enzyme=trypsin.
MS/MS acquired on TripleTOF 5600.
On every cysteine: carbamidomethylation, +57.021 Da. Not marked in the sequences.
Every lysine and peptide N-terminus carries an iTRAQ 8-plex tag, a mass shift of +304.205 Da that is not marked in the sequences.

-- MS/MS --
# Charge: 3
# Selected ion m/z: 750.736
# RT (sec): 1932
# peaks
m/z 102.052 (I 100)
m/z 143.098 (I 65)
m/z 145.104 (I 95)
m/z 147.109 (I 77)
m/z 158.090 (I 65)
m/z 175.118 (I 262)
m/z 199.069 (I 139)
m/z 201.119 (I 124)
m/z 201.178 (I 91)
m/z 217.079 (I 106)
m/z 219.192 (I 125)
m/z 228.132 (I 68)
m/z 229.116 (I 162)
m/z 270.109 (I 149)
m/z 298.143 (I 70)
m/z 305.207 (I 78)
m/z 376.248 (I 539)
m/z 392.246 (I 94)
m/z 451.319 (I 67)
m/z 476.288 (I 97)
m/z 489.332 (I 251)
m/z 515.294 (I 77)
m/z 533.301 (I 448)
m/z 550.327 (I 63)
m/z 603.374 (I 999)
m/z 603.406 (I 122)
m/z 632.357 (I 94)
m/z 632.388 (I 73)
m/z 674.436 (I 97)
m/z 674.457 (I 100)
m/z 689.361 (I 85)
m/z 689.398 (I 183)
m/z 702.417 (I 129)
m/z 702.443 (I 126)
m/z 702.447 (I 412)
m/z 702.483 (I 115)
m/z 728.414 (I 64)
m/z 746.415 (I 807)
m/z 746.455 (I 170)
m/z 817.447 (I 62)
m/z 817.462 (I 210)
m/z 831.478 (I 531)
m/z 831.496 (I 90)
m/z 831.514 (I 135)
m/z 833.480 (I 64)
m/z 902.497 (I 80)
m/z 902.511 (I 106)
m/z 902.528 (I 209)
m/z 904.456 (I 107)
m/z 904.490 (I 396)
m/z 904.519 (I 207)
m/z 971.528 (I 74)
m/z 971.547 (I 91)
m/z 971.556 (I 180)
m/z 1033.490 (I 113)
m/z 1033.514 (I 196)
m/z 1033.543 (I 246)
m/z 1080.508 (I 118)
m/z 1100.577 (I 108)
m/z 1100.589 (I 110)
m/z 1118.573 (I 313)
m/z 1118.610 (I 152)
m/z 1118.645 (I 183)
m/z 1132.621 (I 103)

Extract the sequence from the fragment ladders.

The precursor has m/z 750.736 and charge 3+, which gives a neutral mass of 2249.186 Da.

The y series goes from the C-terminus, and its starting value is water plus a proton (19.018):
y1 175.118: +156.100 = R
y? 476.288: +301.170 = a gap, not read here
y? 533.301: +57.013 = G
y? 689.398: +156.097 = a gap that could be R, or G + V
y? 746.415: +57.017 = G
y? 817.447: +71.032 = A
y? 904.490: +87.043 = S
y? 1033.514: +129.024 = E
Last y -> MH+ (whole peptide): 1216.68 = a gap, not read here

Start at 1.007 (a proton) and follow the b series from the N-terminus:
b1 376.248: +375.241 = A with the terminal +304.21
b2 489.332: +113.084 = L/I
b3 603.374: +114.042 = N
b4 702.447: +99.073 = V
b5 831.496: +129.049 = E
b6 902.528: +71.032 = A
b8 1118.610: +216.082 = a gap that could be D + T, or E + S

Joining the ladders at b 1118.610 and y 1033.514: 99.08 = V

Reading, N- to C-terminus: ALNVEA[gap 216.082]VESAG[gap 156.097]G[gap 301.170]R (unresolved stretches are given as masses). Any L could be I.

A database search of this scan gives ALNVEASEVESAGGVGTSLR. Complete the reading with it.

216.082: SE, 216.075 by calculation
156.097: GV, 156.090 by calculation
301.170: TSL, 301.164 by calculation
The whole peptide comes to 2249.181 Da, against 2249.186 measured.

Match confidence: 99%
Annotation: 158.090 (y1-NH3); 175.118 (y1); 229.116 (int(VE)); 376.248 (b1); 476.288 (y4); 489.332 (b2); 515.294 (y5-H2O); 533.301 (y5); 603.374 (b3); 689.398 (y7); 702.447 (b4); 728.414 (y8-H2O); 746.415 (y8); 817.447 (y9); 831.496 (b5); 902.528 (b6); 904.490 (y10); 971.547 (b7-H2O); 1033.514 (y11); 1100.589 (b8-H2O); 1118.610 (b8)